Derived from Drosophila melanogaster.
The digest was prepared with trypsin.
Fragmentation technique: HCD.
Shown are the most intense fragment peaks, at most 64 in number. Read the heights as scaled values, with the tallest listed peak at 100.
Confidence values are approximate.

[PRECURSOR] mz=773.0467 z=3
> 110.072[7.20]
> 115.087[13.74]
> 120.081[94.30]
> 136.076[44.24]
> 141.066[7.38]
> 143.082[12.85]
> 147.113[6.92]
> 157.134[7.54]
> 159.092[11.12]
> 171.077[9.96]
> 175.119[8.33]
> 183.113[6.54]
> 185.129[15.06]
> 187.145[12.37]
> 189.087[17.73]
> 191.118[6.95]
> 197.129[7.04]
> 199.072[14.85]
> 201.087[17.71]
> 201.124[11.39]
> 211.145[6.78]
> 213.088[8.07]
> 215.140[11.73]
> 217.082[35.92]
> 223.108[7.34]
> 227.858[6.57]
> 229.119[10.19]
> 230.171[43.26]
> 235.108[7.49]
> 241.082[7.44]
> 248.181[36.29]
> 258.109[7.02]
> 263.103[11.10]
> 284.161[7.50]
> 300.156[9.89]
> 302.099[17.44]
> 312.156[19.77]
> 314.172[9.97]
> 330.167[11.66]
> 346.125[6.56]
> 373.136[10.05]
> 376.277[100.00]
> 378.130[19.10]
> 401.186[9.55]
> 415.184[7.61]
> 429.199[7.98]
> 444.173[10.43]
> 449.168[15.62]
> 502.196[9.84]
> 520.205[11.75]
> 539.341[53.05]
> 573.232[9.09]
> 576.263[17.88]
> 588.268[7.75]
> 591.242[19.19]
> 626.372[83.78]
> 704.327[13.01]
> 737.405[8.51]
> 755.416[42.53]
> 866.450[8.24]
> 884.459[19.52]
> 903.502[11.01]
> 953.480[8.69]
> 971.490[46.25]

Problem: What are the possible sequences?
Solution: AAFDDAIAELDTLSEESYK(+229.16)
How sure: 99%

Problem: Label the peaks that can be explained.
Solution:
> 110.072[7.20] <?>
> 115.087[13.74] <a2>
> 120.081[94.30] <immonium F>
> 136.076[44.24] <immonium Y>
> 141.066[7.38] <?>
> 143.082[12.85] <b2>
> 147.113[6.92] <?>
> 157.134[7.54] <int AI-28>
> 159.092[11.12] <?>
> 171.077[9.96] <?>
> 175.119[8.33] <?>
> 183.113[6.54] <int LS-18>
> 185.129[15.06] <int AI>
> 187.145[12.37] <int TL-28>
> 189.087[17.73] <int DT-28>
> 191.118[6.95] <?>
> 197.129[7.04] <int TL-18>
> 199.072[14.85] <int DT-18>
> 201.087[17.71] <int AE>
> 201.124[11.39] <int LS>
> 211.145[6.78] <?>
> 213.088[8.07] <?>
> 215.140[11.73] <int TL>
> 217.082[35.92] <int DT>
> 223.108[7.34] <?>
> 227.858[6.57] <?>
> 229.119[10.19] <int LD>
> 230.171[43.26] <whole tag>
> 235.108[7.49] <int FD-28>
> 241.082[7.44] <?>
> 248.181[36.29] <?>
> 258.109[7.02] <?>
> 263.103[11.10] <int FD>
> 284.161[7.50] <?>
> 300.156[9.89] <int DAI>
> 302.099[17.44] <int DDA>
> 312.156[19.77] <int LDT-18>
> 314.172[9.97] <int IAE>
> 330.167[11.66] <int LDT>
> 346.125[6.56] <int SEE>
> 373.136[10.05] <?>
> 376.277[100.00] <y1>
> 378.130[19.10] <int FDD>
> 401.186[9.55] <?>
> 415.184[7.61] <int DDAI>
> 429.199[7.98] <int AELD>
> 444.173[10.43] <?>
> 449.168[15.62] <int AFDD>
> 502.196[9.84] <b5-18>
> 520.205[11.75] <b5>
> 539.341[53.05] <y2>
> 573.232[9.09] <b6-18>
> 576.263[17.88] <?>
> 588.268[7.75] <?>
> 591.242[19.19] <b6>
> 626.372[83.78] <y3>
> 704.327[13.01] <b7>
> 737.405[8.51] <y4-18>
> 755.416[42.53] <y4>
> 866.450[8.24] <y5-18>
> 884.459[19.52] <y5>
> 903.502[11.01] <?>
> 953.480[8.69] <y6-18>
> 971.490[46.25] <y6>